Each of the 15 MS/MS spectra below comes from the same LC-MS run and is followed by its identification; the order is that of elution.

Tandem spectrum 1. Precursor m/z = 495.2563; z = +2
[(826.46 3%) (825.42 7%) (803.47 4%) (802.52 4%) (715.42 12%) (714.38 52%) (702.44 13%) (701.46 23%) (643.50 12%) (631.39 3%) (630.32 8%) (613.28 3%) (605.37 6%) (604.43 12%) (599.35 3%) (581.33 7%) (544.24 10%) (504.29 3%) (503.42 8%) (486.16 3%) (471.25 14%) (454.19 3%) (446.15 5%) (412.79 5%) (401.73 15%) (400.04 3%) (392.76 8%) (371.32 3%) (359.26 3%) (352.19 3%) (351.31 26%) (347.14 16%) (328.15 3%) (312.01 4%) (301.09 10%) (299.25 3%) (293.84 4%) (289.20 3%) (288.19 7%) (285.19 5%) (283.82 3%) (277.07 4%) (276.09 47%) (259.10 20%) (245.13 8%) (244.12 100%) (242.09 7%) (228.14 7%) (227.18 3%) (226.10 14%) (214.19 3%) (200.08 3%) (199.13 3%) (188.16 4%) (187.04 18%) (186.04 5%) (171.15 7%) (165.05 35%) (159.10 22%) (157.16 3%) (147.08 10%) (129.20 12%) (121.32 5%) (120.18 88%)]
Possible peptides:
* FQAVNADPK (confidence 99%)
Peak labels: 147.08: y1 | 244.12: y2 | 359.26: y3 | 544.24: y5 | 643.50: y6 | 714.38: y7 | 276.09: b2 | 347.14: b3 | 446.15: b4 | 226.10: y2-H2O | 259.10: b2-NH3 | 613.28: b6-H2O | 715.42: y7 isotope

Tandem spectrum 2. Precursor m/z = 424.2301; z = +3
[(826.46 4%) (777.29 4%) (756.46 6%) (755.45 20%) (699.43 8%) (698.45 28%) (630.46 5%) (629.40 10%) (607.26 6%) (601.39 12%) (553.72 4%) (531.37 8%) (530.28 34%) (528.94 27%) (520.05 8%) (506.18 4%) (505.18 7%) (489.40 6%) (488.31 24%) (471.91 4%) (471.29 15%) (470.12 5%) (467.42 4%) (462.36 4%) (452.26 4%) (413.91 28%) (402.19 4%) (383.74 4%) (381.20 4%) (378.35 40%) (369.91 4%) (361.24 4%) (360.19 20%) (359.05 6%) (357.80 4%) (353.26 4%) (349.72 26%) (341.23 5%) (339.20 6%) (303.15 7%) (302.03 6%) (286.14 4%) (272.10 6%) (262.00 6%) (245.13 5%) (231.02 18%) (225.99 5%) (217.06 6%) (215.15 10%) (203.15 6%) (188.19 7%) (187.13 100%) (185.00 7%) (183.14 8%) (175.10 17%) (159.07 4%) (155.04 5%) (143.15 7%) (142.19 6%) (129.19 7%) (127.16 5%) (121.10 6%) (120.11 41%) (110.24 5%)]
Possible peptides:
* TLDDAGPLQGKR (confidence 99%)
Peak labels: 175.10: y1 | 303.15: y2 | 360.19: y3 | 488.31: y4 | 601.39: y5 | 698.45: y6 | 349.72: y6^2+ | 755.45: y7 | 378.35: y7^2+ | 826.46: y8 | 413.91: y8^2+ | 528.94: y10^2+ | 215.15: b2 | 286.14: y2-NH3 | 187.13: a2 | 471.29: y9^2+ or y4-NH3 | 361.24: y3 isotope | 489.40: y4 isotope | 699.43: y6 isotope | 756.46: y7 isotope

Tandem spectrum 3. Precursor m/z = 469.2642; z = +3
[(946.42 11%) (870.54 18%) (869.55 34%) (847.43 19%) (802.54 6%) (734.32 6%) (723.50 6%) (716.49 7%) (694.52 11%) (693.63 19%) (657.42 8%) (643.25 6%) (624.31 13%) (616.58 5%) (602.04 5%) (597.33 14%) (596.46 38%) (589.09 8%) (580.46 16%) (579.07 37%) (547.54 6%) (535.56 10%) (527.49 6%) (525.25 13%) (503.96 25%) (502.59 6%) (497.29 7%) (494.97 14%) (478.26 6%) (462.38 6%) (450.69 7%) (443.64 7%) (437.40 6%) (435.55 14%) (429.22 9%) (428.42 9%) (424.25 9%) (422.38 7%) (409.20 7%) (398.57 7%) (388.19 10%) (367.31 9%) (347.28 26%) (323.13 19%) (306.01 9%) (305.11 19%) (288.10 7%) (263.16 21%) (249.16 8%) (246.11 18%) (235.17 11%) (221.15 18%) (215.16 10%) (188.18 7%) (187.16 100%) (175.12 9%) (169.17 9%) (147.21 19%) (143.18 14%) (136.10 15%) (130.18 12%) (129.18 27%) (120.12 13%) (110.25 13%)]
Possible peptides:
* TLGQHPDGAALVVK (confidence 90%)
Peak labels: 147.21: y1 | 246.11: y2 | 657.42: y7 | 869.55: y9 | 435.55: y9^2+ | 503.96: y10^2+ | 596.46: y12^2+ | 215.16: b2 | 129.18: y1-H2O | 494.97: y10-H2O^2+ | 187.16: a2 | 110.25: Imm-H | 870.54: y9 isotope

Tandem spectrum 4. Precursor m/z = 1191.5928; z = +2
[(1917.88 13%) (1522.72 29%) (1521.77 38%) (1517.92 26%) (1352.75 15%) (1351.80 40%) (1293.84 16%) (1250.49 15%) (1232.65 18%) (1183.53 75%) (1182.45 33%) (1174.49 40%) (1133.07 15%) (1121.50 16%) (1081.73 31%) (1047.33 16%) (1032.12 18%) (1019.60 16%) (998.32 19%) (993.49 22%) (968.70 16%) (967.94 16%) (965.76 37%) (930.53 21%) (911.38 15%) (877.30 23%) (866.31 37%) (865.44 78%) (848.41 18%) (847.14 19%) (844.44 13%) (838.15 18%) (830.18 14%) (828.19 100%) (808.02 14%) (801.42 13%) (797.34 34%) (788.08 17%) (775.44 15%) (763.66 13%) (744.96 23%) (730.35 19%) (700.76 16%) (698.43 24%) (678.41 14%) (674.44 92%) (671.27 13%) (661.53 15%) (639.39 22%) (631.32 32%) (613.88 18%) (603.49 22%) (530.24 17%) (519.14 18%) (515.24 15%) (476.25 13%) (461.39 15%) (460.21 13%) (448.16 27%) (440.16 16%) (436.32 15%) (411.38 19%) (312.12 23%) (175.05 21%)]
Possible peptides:
* YGVQVNSLGLTEQQPENNVHR (confidence 99%)
Peak labels: 175.05: y1 | 312.12: y2 | 411.38: y3 | 639.39: y5 | 865.44: y7 | 993.49: y8 | 1121.50: y9 | 1250.49: y10 | 1351.80: y11 | 1521.77: y13 | 967.94: y17^2+ | 1032.12: y18^2+ | 1081.73: y19^2+ | 448.16: b4 | 661.53: b6 | 1517.92: b14 | 848.41: y7-NH3 | 1232.65: y10-H2O | 1917.88: y17-NH3 | 530.24: b5-NH3 | 730.35: b7-H2O | 844.44: b8-NH3 | 1182.45: prec-H2O^2+ | 1183.53: prec-NH3^2+ | 866.31: y7 isotope | 1352.75: y11 isotope | 1522.72: y13 isotope

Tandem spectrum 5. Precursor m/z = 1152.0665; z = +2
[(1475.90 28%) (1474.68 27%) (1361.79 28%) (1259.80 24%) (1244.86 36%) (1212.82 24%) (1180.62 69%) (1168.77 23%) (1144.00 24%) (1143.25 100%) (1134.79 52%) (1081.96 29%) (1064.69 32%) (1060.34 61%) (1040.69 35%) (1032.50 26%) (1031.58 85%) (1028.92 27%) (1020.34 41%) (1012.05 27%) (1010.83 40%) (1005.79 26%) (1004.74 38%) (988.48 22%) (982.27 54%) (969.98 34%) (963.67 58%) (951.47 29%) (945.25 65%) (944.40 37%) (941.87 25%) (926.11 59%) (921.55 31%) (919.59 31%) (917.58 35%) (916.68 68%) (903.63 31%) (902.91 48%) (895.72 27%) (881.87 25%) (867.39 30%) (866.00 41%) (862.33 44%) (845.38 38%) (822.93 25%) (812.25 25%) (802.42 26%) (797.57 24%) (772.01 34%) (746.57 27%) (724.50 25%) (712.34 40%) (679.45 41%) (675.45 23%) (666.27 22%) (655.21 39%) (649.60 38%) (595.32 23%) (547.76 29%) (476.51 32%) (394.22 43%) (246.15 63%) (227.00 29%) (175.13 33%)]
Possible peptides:
* AIGHSAEYDDSLKAVLSQGDAR (confidence 99%)
Peak labels: 175.13: y1 | 246.15: y2 | 746.57: y7 | 845.38: y8 | 916.68: y9 | 1244.86: y12 | 1474.68: y14 | 919.59: y17^2+ | 1031.58: y19^2+ | 1060.34: y20^2+ | 666.27: b7 | 944.40: b9 | 1259.80: b12 | 1143.25: prec-H2O^2+ | 917.58: y9 isotope

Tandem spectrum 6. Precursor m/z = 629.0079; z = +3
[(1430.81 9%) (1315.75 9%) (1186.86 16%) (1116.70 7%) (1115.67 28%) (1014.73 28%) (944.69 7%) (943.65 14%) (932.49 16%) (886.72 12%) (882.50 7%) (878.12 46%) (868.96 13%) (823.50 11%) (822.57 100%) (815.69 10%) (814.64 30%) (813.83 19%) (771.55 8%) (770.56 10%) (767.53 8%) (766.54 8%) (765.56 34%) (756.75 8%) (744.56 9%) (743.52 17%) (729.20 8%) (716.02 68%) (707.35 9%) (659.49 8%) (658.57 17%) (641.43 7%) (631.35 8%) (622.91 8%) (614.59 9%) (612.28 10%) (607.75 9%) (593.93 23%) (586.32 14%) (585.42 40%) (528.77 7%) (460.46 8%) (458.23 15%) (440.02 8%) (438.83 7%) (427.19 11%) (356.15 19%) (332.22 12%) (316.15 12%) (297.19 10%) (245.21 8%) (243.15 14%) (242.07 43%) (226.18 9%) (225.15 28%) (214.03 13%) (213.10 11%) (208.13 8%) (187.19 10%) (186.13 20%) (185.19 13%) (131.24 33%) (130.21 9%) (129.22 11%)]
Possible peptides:
* IQNVDEATAEALGLKGGAK (confidence 99%)
Peak labels: 332.22: y4 | 460.46: y5 | 743.52: y8 | 814.64: y9 | 943.65: y10 | 1014.73: y11 | 1115.67: y12 | 1186.86: y13 | 593.93: y13^2+ | 1315.75: y14 | 658.57: y14^2+ | 1430.81: y15 | 716.02: y15^2+ | 765.56: y16^2+ | 822.57: y17^2+ | 886.72: y18^2+ | 242.07: b2 | 356.15: b3 | 770.56: b7 | 756.75: y16-H2O^2+ | 225.15: b2-NH3 | 744.56: y8 isotope | 815.69: y9 isotope | 944.69: y10 isotope | 1116.70: y12 isotope

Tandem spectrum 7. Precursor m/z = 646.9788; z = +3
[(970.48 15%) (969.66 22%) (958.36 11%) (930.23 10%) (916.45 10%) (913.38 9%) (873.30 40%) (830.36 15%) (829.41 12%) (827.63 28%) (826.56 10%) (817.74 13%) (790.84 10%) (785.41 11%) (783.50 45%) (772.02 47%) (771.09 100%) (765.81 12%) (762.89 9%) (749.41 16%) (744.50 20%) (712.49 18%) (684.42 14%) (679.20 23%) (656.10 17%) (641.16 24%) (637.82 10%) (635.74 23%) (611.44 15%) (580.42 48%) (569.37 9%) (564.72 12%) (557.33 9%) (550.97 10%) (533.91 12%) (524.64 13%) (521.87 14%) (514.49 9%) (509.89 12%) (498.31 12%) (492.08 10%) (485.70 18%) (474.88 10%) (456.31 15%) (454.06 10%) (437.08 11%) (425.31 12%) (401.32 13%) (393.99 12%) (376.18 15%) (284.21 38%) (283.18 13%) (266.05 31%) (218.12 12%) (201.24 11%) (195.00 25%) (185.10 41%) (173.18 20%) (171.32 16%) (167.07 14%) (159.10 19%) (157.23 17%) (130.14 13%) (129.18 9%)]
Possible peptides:
* TVSHGFDEPWATLHWR (confidence 99%)
Peak labels: 498.31: y3 | 611.44: y4 | 712.49: y5 | 783.50: y6 | 969.66: y7 | 533.91: y8^2+ | 826.56: y13^2+ | 580.42: y14^3+ | 201.24: b2 | 425.31: b4 | 744.50: b7 | 157.23: y1-H2O | 173.18: a2 | 656.10: y10^2+ or b12-H2O^2+ | 641.16: prec-H2O^3+ | 159.10: Imm-W

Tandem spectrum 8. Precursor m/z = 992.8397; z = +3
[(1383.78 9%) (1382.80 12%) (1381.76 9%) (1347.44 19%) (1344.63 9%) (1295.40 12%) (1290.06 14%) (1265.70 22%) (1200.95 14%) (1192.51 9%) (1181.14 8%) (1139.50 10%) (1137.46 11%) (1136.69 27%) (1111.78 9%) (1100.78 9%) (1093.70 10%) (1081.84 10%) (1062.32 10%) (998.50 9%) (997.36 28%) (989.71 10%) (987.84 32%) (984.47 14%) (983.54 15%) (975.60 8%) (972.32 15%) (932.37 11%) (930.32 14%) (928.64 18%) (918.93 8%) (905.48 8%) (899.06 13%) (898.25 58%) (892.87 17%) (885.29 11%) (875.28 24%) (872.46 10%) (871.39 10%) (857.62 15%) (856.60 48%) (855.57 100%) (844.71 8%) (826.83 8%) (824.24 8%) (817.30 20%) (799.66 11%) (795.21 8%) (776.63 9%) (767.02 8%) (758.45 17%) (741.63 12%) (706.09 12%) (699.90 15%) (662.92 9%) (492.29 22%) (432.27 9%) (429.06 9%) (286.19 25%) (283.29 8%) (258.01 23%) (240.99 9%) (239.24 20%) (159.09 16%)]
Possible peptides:
* WVYEQYDHFILGNTVQKPGGDAAIVR (confidence 90%)
Peak labels: 758.45: y8 | 855.57: y9 | 983.54: y10 | 492.29: y10^2+ | 1111.78: y11 | 928.64: y18^2+ | 898.25: y24^3+ | 286.19: b2 | 1381.76: b10 | 776.63: b12^2+ | 997.36: y19^2+ or b16^2+ | 159.09: Imm-W | 856.60: y9 isotope

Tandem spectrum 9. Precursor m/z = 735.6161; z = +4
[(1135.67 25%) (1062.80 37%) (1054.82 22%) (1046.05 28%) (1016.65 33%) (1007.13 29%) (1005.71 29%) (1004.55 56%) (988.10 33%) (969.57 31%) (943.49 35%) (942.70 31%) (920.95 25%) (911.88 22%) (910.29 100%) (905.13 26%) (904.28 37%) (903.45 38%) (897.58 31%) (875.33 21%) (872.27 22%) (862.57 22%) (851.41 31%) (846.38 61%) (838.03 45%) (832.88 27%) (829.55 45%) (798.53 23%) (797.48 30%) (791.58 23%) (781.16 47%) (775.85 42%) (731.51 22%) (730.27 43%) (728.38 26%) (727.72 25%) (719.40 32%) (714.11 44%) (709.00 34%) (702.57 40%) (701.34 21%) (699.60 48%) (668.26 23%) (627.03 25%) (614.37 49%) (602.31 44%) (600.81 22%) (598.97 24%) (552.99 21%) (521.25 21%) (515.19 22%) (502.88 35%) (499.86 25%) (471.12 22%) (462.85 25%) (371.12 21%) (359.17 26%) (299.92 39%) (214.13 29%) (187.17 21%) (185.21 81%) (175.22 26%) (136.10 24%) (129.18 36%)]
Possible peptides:
* LVNTGEHFDLLVTDHLMPGMSGTDLAR (confidence 90%)
Peak labels: 175.22: y1 | 359.17: y3 | 719.40: y7 | 1004.55: y10 | 502.88: y10^2+ | 1135.67: y11 | 462.85: y13^3+ | 614.37: b6 | 846.38: b15^2+ | 903.45: b16^2+ | 701.34: y7-H2O | 185.21: a2 | 1005.71: y10 isotope

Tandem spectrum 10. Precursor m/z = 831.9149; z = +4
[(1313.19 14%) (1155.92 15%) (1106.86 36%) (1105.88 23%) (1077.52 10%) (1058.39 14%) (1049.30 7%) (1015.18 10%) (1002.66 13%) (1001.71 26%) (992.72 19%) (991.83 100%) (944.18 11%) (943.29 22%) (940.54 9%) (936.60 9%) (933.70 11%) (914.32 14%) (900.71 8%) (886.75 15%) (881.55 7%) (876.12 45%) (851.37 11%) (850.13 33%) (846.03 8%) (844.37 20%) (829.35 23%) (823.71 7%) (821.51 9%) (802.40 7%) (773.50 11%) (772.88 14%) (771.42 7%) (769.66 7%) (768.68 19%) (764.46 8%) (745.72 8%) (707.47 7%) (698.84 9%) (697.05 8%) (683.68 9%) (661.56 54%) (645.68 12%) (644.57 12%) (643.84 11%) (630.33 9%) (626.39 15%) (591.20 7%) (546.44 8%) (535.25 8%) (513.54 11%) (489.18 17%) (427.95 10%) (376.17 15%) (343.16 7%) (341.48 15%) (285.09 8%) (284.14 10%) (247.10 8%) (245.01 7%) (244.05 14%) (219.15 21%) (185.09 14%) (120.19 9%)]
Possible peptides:
* FVELLGLNEVGGDPGEYGLDAEHFHALQAAR (confidence 99%)
Peak labels: 683.68: y12^2+ | 768.68: y14^2+ | 850.13: y15^2+ | 943.29: y17^2+ | 991.83: y18^2+ | 661.56: y18^3+ | 1049.30: y19^2+ | 1077.52: y20^2+ | 1155.92: y22^2+ | 247.10: b2 | 376.17: b3 | 489.18: b4 | 219.15: a2 | 886.75: b8 or b17-H2O^2+ | 120.19: Imm-F

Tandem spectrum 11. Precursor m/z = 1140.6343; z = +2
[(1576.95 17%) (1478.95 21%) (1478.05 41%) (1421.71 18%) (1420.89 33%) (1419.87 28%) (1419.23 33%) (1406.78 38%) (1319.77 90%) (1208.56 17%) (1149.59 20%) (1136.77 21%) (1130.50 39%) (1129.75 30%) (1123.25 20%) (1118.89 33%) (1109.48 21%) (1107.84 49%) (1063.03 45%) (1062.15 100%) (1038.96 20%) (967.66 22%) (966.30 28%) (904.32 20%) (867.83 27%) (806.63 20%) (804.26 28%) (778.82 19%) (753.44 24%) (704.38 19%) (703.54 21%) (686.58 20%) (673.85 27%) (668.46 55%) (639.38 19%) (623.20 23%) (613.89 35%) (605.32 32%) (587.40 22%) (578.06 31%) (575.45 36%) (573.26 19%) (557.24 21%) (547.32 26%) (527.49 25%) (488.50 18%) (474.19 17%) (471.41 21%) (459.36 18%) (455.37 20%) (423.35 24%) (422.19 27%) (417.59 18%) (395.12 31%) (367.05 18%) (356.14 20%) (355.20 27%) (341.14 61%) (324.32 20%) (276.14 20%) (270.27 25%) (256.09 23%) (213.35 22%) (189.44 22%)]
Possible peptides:
* VLGVFSTVASPIAAGASIYTVTR (confidence 99%)
Peak labels: 276.14: y2 | 639.38: y5 | 967.66: y9 | 1109.48: y11 | 1319.77: y13 | 1406.78: y14 | 1478.05: y15 | 1576.95: y16 | 213.35: b2 | 270.27: b3 | 459.36: y4-NH3 | 686.58: b7-H2O | 575.45: a6 | 1478.95: y15 isotope

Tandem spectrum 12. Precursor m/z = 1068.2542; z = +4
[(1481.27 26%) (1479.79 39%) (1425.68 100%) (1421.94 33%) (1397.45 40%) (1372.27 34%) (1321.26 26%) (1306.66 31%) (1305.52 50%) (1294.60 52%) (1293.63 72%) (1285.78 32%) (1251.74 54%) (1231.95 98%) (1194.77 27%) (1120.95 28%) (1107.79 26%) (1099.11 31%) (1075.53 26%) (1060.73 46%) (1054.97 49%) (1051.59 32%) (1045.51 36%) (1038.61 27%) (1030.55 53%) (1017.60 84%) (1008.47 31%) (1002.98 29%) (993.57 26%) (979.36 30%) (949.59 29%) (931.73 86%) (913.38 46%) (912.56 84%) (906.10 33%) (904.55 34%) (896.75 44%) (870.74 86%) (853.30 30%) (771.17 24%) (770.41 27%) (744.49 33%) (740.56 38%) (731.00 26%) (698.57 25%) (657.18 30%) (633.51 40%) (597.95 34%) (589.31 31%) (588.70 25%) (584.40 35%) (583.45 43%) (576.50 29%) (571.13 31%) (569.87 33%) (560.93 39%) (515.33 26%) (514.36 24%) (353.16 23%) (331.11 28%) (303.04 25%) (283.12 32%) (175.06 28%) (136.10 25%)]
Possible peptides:
* LGDIQHTFPQGVQGPSFNDEFGDVYGNVYAFTADGLTHR (confidence 90%)
Peak labels: 583.45: y5 | 698.57: y6 | 1017.60: y9 | 1251.74: y11 | 931.73: y25^3+ | 993.57: y27^3+ | 1045.51: y29^3+ | 912.56: b8 | 1194.77: b11 | 597.95: b11^2+ | 1421.94: b13 | 1107.79: y20-H2O^2+ | 731.00: b14-H2O^2+ | 1075.53: b20-H2O^2+ | 1293.63: b24^2+ or b12 | 136.10: Imm-Y | 913.38: b8 isotope

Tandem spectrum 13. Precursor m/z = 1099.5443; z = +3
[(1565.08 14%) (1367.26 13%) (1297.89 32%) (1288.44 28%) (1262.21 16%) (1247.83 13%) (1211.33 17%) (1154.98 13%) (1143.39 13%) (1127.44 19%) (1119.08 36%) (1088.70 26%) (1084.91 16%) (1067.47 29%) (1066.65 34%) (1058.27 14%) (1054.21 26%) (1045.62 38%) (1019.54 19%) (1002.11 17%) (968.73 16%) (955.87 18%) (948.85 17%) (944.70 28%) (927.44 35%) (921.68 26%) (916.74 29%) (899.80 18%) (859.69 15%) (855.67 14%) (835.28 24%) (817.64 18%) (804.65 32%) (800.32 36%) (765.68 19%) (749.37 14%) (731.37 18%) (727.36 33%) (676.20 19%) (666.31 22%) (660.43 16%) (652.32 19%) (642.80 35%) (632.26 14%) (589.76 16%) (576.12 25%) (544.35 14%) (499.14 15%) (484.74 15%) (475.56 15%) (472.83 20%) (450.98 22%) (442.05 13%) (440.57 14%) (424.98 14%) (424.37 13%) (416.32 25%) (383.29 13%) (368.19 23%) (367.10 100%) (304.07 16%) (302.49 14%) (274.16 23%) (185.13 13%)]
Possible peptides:
* DGMGQSQATNAEGAVDTVITNAVVLDHWGIVK (confidence 90%)
Peak labels: 416.32: y4 | 1066.65: y9 | 1565.08: y14 | 1054.21: y20^2+ | 1119.08: y21^2+ | 1211.33: y23^2+ | 304.07: b3 | 576.12: b6 | 817.64: b17^2+ | 1288.44: y25-H2O^2+ | 676.20: y12^2+ or a7 | 1067.47: y9 isotope

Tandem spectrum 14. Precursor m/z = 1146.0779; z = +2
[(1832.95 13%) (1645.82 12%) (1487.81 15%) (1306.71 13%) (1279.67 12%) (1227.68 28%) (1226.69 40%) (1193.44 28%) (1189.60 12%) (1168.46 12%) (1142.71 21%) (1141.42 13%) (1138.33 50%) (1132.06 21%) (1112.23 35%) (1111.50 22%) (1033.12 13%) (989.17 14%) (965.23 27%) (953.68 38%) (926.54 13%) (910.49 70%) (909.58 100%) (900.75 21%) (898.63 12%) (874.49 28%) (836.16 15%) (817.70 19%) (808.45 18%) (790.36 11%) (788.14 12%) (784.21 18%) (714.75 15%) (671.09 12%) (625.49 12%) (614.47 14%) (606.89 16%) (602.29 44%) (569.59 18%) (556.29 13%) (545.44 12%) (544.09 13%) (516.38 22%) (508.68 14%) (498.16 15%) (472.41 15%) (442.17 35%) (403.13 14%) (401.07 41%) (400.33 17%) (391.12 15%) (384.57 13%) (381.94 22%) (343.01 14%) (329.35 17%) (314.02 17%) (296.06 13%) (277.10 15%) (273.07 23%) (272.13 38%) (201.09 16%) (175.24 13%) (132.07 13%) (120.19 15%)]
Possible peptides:
* SFQPMNVNFGLFPPLAQMPR (confidence 90%)
Peak labels: 175.24: y1 | 272.13: y2 | 403.13: y3 | 602.29: y5 | 909.58: y8 | 1226.69: y11 | 1487.81: y13 | 965.23: y17^2+ | 442.17: b4-H2O | 120.19: Imm-F | 910.49: y8 isotope | 1227.68: y11 isotope

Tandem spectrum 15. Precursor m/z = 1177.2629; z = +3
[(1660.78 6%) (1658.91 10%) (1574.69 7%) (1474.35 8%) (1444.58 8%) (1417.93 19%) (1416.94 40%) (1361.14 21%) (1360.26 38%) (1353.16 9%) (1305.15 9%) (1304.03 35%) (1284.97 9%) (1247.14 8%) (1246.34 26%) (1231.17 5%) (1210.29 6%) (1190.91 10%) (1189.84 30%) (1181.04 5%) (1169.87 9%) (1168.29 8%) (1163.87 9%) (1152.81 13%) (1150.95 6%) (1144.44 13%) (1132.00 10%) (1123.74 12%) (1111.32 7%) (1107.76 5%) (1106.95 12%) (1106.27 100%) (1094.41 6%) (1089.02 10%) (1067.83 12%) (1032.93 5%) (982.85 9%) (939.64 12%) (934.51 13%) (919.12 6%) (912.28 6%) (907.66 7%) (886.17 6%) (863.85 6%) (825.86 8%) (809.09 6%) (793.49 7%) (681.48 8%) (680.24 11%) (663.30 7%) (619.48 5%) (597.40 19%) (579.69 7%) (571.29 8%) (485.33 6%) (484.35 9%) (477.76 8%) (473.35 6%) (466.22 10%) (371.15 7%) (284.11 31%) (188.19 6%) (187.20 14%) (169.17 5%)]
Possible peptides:
* TLPADSLILDLEDAVSMEEKELARDQVC[Carbamidomethyl]AAVK (confidence 90%)
Peak labels: 809.09: y14^2+ | 1067.83: y19^2+ | 1189.84: y21^2+ | 1246.34: y22^2+ | 1304.03: y23^2+ | 1360.26: y24^2+ | 1416.94: y25^2+ | 1106.27: y30^3+ | 1152.81: b11 | 1150.95: b21^2+ | 371.15: y4-NH3 | 187.20: a2 | 284.11: a3 | 680.24: b7-H2O or y12^2+ | 982.85: y17^2+ or y26^3+

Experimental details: Sample source (organism): Methylorubrum extorquens PA1. The study examines how rare-earth elements such as La3+ regulate methanol dehydrogenases and other proteins in the phyllosphere bacterium Methylobacterium extorquens PA1. Proteomes of bacteria recovered from Arabidopsis thaliana leaves (in planta) were compared with those of bacteria grown on plates, and La3+-regulated proteins were identified in defined media. The sample: strain: PA1; material: bacterial cells. The sample was digested using trypsin. Instrument used: Orbitrap Fusion. Fragmentation used: HCD. The fragment scans are low resolution (about ±0.5 m/z).